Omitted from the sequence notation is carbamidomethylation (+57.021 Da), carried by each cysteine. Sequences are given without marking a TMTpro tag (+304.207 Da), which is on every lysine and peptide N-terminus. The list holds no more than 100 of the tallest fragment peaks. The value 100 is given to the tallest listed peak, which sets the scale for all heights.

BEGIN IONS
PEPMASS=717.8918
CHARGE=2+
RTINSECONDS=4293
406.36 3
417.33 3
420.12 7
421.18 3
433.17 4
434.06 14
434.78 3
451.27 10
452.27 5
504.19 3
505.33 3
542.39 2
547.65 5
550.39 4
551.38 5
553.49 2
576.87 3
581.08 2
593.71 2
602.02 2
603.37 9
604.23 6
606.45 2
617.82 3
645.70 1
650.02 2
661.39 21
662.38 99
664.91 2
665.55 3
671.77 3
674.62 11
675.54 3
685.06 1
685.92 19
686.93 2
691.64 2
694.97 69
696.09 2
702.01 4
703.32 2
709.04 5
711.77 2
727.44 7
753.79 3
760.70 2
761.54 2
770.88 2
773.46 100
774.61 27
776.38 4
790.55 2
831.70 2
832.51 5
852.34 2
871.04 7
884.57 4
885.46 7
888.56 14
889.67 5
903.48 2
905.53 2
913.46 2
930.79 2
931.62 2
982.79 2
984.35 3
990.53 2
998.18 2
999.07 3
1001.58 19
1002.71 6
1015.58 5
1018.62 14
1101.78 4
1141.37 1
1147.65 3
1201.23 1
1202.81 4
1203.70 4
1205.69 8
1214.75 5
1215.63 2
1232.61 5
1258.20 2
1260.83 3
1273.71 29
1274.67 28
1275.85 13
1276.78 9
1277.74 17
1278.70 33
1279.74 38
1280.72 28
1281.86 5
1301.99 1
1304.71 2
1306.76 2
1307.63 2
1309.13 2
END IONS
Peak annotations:
417.33,y3
773.46,y7
888.56,y8
1001.58,y9
662.38,b3
776.38,b5
1018.62,b7
1147.65,b8
1260.83,b9
406.36,a1
774.61,y7 M+1
1002.71,y9 M+1
Suggested sequence: EIDGGLET(+27.99)LR
Confidence in the match: 0.70
Measured neutral mass: 1433.769 Da

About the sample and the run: The origin of the sample is Mus musculus. Conditions of this sample: material: liver; mixed channels: liver from 8 mouse strains (129S1/SvImJ, A/J, C57BL/6J, CAST/EiJ, NOD/ShiLtJ, NZO/HlLtJ, PWK/PhJ, WSB/EiJ). The enzyme used for digestion was trypsin. Acquisition details: instrument Orbitrap Eclipse, fragmentation CID. Expect fragment mass errors of up to 0.5 m/z.